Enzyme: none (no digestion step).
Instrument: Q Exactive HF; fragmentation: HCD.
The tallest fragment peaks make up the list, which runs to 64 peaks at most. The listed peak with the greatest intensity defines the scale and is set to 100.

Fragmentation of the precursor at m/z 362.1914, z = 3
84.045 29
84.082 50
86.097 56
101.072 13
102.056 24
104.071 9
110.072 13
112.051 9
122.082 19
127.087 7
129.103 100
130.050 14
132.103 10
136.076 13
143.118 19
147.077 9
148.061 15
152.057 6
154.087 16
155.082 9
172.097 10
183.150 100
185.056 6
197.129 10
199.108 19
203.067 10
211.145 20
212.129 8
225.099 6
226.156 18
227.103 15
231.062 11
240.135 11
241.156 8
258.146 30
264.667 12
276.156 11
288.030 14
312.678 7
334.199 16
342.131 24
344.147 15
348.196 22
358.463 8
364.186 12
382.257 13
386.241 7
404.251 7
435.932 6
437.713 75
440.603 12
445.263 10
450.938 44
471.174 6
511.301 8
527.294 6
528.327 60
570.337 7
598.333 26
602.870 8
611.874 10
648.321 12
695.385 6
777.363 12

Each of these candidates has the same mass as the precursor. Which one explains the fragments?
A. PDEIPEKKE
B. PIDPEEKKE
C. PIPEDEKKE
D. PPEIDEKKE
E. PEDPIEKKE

Answer: C

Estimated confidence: 0.99
Assigned peaks: immonium E-H2O 84.045 | immonium K-NH3 84.082 | immonium L/I 86.097 | immonium E 102.056 | y1-H2O 130.050 | y1 148.061 | a2 183.150 | b2 211.145 | y2-H2O 258.146 | y2 276.156 | int. PED 342.131 | y3-H2O 386.241 | y3 404.251 | y7++ 437.713 | int. PEDE 471.174 | y5 648.321 | y6 777.363